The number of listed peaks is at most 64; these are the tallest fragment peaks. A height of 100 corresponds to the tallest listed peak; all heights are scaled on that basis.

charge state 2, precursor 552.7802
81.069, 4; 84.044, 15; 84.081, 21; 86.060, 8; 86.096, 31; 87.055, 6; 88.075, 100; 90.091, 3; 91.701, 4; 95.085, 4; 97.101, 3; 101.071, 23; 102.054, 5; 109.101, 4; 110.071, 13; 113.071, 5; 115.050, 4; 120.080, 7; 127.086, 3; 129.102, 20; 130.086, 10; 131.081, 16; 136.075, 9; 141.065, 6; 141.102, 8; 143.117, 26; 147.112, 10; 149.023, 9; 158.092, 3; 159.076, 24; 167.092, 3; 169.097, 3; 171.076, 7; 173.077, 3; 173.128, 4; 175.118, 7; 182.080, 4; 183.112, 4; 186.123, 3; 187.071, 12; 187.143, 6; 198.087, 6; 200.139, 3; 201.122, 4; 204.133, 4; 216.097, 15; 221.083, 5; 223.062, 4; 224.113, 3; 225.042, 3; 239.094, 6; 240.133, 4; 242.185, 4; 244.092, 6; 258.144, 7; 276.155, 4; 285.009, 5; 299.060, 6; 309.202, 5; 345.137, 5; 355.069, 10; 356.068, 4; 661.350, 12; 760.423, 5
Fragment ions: 147.112 y1+ +K | 276.155 y2+ +E | 661.350 y6+ | 760.423 y7+ +V | 159.076 b2+ +TG | 216.097 b3+ +G | 345.137 b4+ +E | 129.102 y1-H2O+ | 130.086 y1-NH3+ | 258.144 y2-H2O+ | 141.065 b2-H2O+ | 198.087 b3-H2O+ | 131.081 a2+ | 244.092 int. GGE | 84.044 Imm-E-H2O | 84.081 Imm-K-NH3 | 86.096 Imm-L/I | 87.055 Imm-N | 102.054 Imm-E
Top candidate: TGGEVGNTLEK
Estimated confidence: secure
PTMs: none
Chemical formula: C45H77N13O19
Share of listed intensity explained: 38%
Cleavages seen: 6 of 10
Residues whose order the peaks leave open: T1-G2, G6-L9

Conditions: Enzyme: trypsin. Peptide fragmentation: HCD.